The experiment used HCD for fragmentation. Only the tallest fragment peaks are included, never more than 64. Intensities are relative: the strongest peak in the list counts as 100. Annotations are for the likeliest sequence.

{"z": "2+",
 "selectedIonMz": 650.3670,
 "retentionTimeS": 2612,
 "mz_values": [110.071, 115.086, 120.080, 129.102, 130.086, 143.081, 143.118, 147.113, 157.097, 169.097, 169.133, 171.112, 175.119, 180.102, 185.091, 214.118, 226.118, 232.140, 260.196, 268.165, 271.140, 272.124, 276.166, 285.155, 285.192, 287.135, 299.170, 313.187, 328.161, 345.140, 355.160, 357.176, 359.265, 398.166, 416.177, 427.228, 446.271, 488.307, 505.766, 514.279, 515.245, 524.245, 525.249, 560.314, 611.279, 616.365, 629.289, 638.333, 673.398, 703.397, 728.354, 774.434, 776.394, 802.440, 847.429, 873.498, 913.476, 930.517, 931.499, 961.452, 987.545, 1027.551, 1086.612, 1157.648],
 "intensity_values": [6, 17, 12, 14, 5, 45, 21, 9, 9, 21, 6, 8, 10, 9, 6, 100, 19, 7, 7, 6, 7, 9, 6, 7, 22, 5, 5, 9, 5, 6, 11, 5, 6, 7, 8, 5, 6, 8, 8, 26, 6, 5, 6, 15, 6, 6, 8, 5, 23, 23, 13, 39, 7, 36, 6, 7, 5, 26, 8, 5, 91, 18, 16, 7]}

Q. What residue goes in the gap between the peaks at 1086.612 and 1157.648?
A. The separation is 71.036, consistent with alanine (A) at residue mass 71.037.

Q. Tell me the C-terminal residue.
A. Lysine (K).

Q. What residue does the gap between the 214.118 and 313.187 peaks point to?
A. They sit 99.069 apart, and that matches valine (V) (residue mass 99.068).

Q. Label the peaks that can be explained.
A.
- 147.113: y1
- 260.196: y2
- 359.265: y3
- 488.307: y4
- 616.365: y5
- 703.397: y6
- 774.434: y7
- 873.498: y8
- 930.517: y9
- 987.545: y10
- 1086.612: y11
- 1157.648: y12
- 143.081: b2
- 214.118: b3
- 313.187: b4
- 427.228: b6
- 129.102: y1-H2O
- 130.086: y1-NH3
- 115.086: a2
- 285.192: a4
- 143.118: internal AV-CO
- 157.097: internal VG
- 171.112: internal AV
- 285.155: internal AVGG
- 287.135: internal ASQ
- 299.170: internal AAVG
- 345.140: internal SQE
- 357.176: internal QEV
- 416.177: internal ASQE

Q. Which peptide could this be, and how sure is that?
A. AAAVGGVASQEVLK (99%)